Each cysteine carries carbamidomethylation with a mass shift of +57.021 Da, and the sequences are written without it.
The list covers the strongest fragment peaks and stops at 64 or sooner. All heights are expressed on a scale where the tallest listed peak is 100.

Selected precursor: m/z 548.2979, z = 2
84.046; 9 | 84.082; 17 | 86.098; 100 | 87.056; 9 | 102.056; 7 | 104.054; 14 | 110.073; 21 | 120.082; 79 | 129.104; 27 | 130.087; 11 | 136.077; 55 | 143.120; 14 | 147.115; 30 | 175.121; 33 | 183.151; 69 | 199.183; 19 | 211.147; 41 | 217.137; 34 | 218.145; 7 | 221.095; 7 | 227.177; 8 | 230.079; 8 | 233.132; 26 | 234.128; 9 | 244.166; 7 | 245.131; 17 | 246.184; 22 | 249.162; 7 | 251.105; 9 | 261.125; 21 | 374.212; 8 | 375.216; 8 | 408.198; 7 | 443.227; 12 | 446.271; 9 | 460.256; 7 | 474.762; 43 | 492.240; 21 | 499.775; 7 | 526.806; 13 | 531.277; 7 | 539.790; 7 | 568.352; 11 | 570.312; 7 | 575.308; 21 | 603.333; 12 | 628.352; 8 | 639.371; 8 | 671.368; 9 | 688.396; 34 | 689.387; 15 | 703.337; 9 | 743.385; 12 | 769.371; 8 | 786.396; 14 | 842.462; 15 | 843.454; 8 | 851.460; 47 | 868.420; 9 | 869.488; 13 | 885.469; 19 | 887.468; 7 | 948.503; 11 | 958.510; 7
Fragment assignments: y1 +K (147.115), y2 +V (246.184), y4 +AE (446.271), y5 +E (575.308), y6 +I (688.396), y7 +Y (851.460), y8 +P (948.503), y8²⁺ (474.762), b2 +FP (245.131), b3 +Y (408.198), y1-H2O (129.104), y1-NH3 (130.087), y6-NH3 (671.368), a2 (217.137), precursor-NH3²⁺ (539.790), internal PY-CO (233.132), internal PY (261.125), internal PYI (374.212), internal PYIEAE (703.337), Imm-E-H2O (84.046), Imm-K-NH3 (84.082), Imm-L/I (86.098), Imm-E (102.056), Imm-F (120.082), Imm-Y (136.077)
Top candidate: FPYIEAEVK, 99%
Modifications: none | Elemental formula: C53H78N10O15 | Calculated mass: 1094.5648 Da | Mass error: +15.0 ppm | Matched intensity: 55% | Cleavages seen: 7 of 8 | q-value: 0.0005 | Source protein: Glycerol-3-phosphate dehydrogenase, mitochondrial (GPD2, P43304) | Residues: 530-538 | Protein's organism: Homo sapiens | Observed mass: 1094.581 Da | Peptide ends: one end was not made by the enzyme | Residues the ladder does not order: A6-E7

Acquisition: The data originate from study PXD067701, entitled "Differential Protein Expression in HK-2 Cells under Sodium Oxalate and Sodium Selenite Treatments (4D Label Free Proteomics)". The sample originates from Homo sapiens. Experimental condition: strain: HK-2; material: cells. The digest was prepared with trypsin. Fragmentation was carried out by HCD, with Q Exactive as the instrument.